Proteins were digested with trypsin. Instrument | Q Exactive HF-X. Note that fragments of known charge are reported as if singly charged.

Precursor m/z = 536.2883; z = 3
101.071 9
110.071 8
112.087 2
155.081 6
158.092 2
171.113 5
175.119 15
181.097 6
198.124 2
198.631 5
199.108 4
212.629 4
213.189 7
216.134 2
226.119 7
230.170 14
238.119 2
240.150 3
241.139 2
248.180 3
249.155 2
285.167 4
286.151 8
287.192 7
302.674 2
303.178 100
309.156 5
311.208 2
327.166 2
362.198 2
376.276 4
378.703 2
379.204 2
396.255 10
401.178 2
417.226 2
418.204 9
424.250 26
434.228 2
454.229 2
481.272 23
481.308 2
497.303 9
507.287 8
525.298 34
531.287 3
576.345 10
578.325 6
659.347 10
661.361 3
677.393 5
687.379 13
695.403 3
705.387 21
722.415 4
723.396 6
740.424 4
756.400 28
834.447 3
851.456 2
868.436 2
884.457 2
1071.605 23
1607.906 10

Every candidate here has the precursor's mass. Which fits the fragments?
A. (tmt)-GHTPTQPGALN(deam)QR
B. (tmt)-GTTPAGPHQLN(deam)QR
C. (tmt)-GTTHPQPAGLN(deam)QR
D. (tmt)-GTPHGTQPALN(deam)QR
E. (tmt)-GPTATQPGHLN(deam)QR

Best fit: A

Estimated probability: 0.99
Fragment matches: 175.119 = y1, 303.178 = y2, 418.204 = y3, 531.287 = y4, 659.347 = y6, 756.400 = y7, 378.703 = y7++, 884.457 = y8, 287.192 = b1, 424.250 = b2, 212.629 = b2++, 525.298 = b3, 723.396 = b5, 851.456 = b6, 158.092 = y1-NH3, 285.167 = y2-H2O, 286.151 = y2-NH3, 401.178 = y3-NH3, 507.287 = b3-H2O, 302.674 = b4-H2O++, 705.387 = b5-H2O, 417.226 = b6-H2O++, 396.255 = a2, 497.303 = a3, 695.403 = a5, 155.081 = int. PG, 171.113 = int. TP-CO, 181.097 = int. TP-H2O, 198.124 = int. QP-CO, 199.108 = int. TP, 226.119 = int. QP, 309.156 = int. PTQ-H2O, 327.166 = int. PTQ, 454.229 = int. PGALN(deam), 101.071 = immonium Q, 110.071 = immonium H, 112.087 = immonium R-NH3, 230.170 = intact tag